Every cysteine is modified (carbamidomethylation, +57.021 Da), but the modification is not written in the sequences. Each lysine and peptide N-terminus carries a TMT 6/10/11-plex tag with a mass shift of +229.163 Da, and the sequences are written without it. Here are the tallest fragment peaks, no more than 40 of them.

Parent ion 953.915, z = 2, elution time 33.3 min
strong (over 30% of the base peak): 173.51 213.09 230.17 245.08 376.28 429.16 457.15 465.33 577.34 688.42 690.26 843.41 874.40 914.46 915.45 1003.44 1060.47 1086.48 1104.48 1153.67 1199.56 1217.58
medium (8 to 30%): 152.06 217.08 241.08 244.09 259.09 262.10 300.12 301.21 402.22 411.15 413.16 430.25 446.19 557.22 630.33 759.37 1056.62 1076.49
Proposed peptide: GDVEEDETIPDSEQD (confidence 99%)
Explained intensity: 51%; Backbone bonds with an ion: 8 of 14; Organism: Homo sapiens; Neutral mass: 1905.815 Da; Order taken from the database: G1-D2, V3-E4, P10-E13, Q14-D15
Identified fragments: 1104.48: b8, 690.26: y6, 1086.48: b8-H2O, 874.40: b6, 1003.44: b7, 429.16: internal PDSE, 230.17: cleaved tag, 245.08: y2-NH3, 1217.58: b9, 1199.56: b9-H2O, 300.12: internal PDS, 244.09: y2-H2O, 759.37: b5, 630.33: b4, 557.22: internal PDSEQ, 262.10: y2, 1076.49: a8, 402.22: b2

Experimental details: Species sampled: Homo sapiens. Sample conditions: material: pituitary tumour tissue; clinical group: non-functioning pituitary tumour; extract: TiO2 phosphopeptide enrichment; tmt channels: non-invasive/non-recurrent (126), invasive (127, 129), recurrent (130); fraction: bRPLC fraction 5. The digest was prepared with trypsin. MS2 spectra: HCD, acquired on LTQ Orbitrap.